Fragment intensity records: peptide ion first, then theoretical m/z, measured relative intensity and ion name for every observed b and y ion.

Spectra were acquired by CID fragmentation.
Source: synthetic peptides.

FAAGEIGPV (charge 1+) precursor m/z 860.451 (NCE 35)
272.160 : 20 [y3+]
290.150 : 10 [b3+]
347.171 : 30 [b4+]
385.245 : 140 [y4+]
476.214 : 250 [b5+]
514.287 : 80 [y5+]
571.309 : 460 [y6+]
589.298 : 1000 [b6+]
642.346 : 340 [y7+]
646.320 : 890 [b7+]
713.383 : 30 [y8+]
743.372 : 460 [b8+]

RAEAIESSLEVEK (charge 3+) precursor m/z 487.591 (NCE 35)
147.113 : 60 [y1+]
228.146 : 10 [b2+]
271.158 : 330 [b5++]
276.155 : 100 [y2+]
309.179 : 30 [y5++]
335.680 : 470 [b6++]
352.695 : 120 [y6++]
357.188 : 90 [b3+]
375.224 : 160 [y3+]
379.196 : 380 [b7++]
396.211 : 800 [y7++]
422.712 : 210 [b8++]
428.225 : 890 [b4+]
460.732 : 390 [y8++]
479.254 : 200 [b9++]
504.266 : 550 [y4+]
517.274 : 40 [y9++]
541.309 : 1000 [b5+]
543.775 : 190 [b10++]
593.309 : 140 [b11++]
617.350 : 670 [y5+]
657.830 : 630 [b12++]
670.352 : 490 [b6+]
704.383 : 330 [y6+]
757.384 : 70 [b7+]
791.415 : 620 [y7+]
844.416 : 50 [b8+]
920.457 : 160 [y8+]

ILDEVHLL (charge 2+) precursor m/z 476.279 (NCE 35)
227.175 : 260 [b2+]
245.186 : 30 [y2+]
342.202 : 60 [b3+]
363.195 : 10 [y6++]
382.245 : 60 [y3+]
410.732 : 80 [b7++]
419.737 : 30 [y7++]
481.313 : 30 [y4+]
570.313 : 20 [b5+]
610.356 : 70 [y5+]
707.372 : 40 [b6+]
725.383 : 1000 [y6+]
820.456 : 30 [b7+]
838.467 : 60 [y7+]

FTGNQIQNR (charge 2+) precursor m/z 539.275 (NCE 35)
175.119 : 20 [y1+]
249.123 : 140 [b2+]
289.162 : 160 [y2+]
386.707 : 10 [y6++]
415.217 : 80 [y7++]
417.220 : 390 [y3+]
420.188 : 50 [b4+]
465.741 : 160 [y8++]
530.305 : 1000 [y4+]
548.246 : 40 [b5+]
658.363 : 110 [y5+]
661.330 : 80 [b6+]
772.406 : 90 [y6+]
789.389 : 40 [b7+]
829.427 : 540 [y7+]
903.432 : 20 [b8+]
930.475 : 20 [y8+]

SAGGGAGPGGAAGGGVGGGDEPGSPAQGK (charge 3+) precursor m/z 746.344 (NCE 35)
273.119 : 20 [b4+]
294.161 : 10 [y6++]
322.672 : 10 [y7++]
330.141 : 30 [b5+]
332.193 : 90 [y3+]
371.198 : 680 [y8++]
401.178 : 120 [b6+]
403.230 : 40 [y4+]
435.719 : 40 [y9++]
458.199 : 80 [b7+]
493.233 : 30 [y10++]
500.283 : 1000 [y5+]
521.744 : 60 [y11++]
550.254 : 130 [y12++]
555.252 : 30 [b8+]
578.765 : 500 [y13++]
587.315 : 200 [y6+]
612.274 : 110 [b9+]
628.299 : 160 [y14++]
644.336 : 170 [y7+]
656.810 : 100 [y15++]
669.295 : 110 [b10+]
685.321 : 170 [y16++]
713.831 : 520 [y17++]
741.389 : 70 [y8+]
784.869 : 90 [y19++]
811.369 : 350 [b12+]
813.379 : 80 [y20++]
841.890 : 30 [y21++]
868.391 : 210 [b13+]
870.432 : 270 [y9+]
890.416 : 180 [y22++]
918.927 : 300 [y23++]
925.412 : 80 [b14+]
954.446 : 140 [y24++]
982.434 : 210 [b15+]
985.458 : 90 [y10+]
1011.467 : 30 [y26++]
1039.978 : 110 [y27++]
1042.480 : 80 [y11+]
1081.502 : 460 [b16+]
1099.501 : 80 [y12+]
1138.524 : 140 [b17+]
1156.523 : 180 [y13+]
1195.545 : 60 [b18+]
1252.567 : 30 [b19+]
1367.594 : 60 [b20+]
1369.634 : 10 [y16+]
1496.636 : 400 [b21+]
1497.693 : 290 [y18+]
1737.742 : 40 [b24+]

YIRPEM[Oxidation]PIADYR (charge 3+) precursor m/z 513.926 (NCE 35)
277.155 : 144 [b2+]
338.182 : 589 [y2+]
367.695 : 667 [y6++]
403.697 : 711 [b6++]
433.256 : 100 [b3+]
441.213 : 44 [y7++]
452.223 : 167 [b7++]
453.209 : 122 [y3+]
524.246 : 733 [y4+]
530.309 : 167 [b4+]
544.284 : 144 [b9++]
554.261 : 78 [y9++]
601.797 : 467 [b10++]
632.311 : 1000 [y10++]
637.330 : 56 [y5+]
659.351 : 67 [b5+]
688.853 : 67 [y11++]
734.383 : 656 [y6+]
806.387 : 511 [b6+]
903.439 : 22 [b7+]

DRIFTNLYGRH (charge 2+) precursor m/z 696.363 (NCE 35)
532.263 : 54 [y4+]
618.828 : 243 [b10++]
633.336 : 54 [b5+]
638.849 : 1000 [y10++]
645.347 : 27 [y5+]
747.378 : 27 [b6+]
860.462 : 81 [b7+]
1007.506 : 54 [y8+]
1023.526 : 54 [b8+]
1120.590 : 54 [y9+]

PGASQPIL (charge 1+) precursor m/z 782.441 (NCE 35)
226.119 : 40 [b3+]
245.186 : 20 [y2+]
313.151 : 60 [b4+]
342.239 : 160 [y3+]
441.209 : 1000 [b5+]
470.297 : 50 [y4+]
538.262 : 90 [b6+]
557.329 : 10 [y5+]
628.366 : 10 [y6+]
651.346 : 580 [b7+]
685.388 : 20 [y7+]

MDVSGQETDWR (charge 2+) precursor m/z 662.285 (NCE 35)
247.075 : 230 [b2+]
346.143 : 250 [b3+]
361.198 : 690 [y2+]
433.175 : 130 [b4+]
446.201 : 10 [y7++]
476.225 : 170 [y3+]
490.197 : 100 [b5+]
539.252 : 410 [y9++]
577.273 : 290 [y4+]
596.765 : 70 [y10++]
618.255 : 170 [b6+]
706.315 : 360 [y5+]
747.298 : 130 [b7+]
834.374 : 190 [y6+]
848.345 : 70 [b8+]
891.396 : 660 [y7+]
963.372 : 520 [b9+]
978.428 : 1000 [y8+]
1077.496 : 200 [y9+]
1149.452 : 100 [b10+]
1192.523 : 70 [y10+]

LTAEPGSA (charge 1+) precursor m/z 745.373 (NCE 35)
331.161 : 1000 [y4+]
415.219 : 70 [b4+]
460.204 : 40 [y5+]
512.271 : 10 [b5+]
531.241 : 40 [y6+]
569.293 : 50 [b6+]
656.325 : 230 [b7+]

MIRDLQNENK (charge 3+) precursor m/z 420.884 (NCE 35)
147.113 : 59 [y1+]
201.120 : 35 [b3++]
245.132 : 141 [b2+]
252.624 : 59 [y4++]
258.634 : 82 [b4++]
261.156 : 177 [y2+]
315.176 : 129 [b5++]
316.654 : 59 [y5++]
373.196 : 106 [y6++]
379.205 : 459 [b6++]
390.198 : 247 [y3+]
401.233 : 188 [b3+]
430.709 : 12 [y7++]
436.226 : 71 [b7++]
500.748 : 318 [b8++]
504.241 : 929 [y4+]
508.760 : 1000 [y8++]
516.260 : 294 [b4+]
557.769 : 376 [b9++]
565.302 : 977 [y9++]
629.344 : 165 [b5+]
632.300 : 129 [y5+]
745.384 : 24 [y6+]
757.403 : 71 [b6+]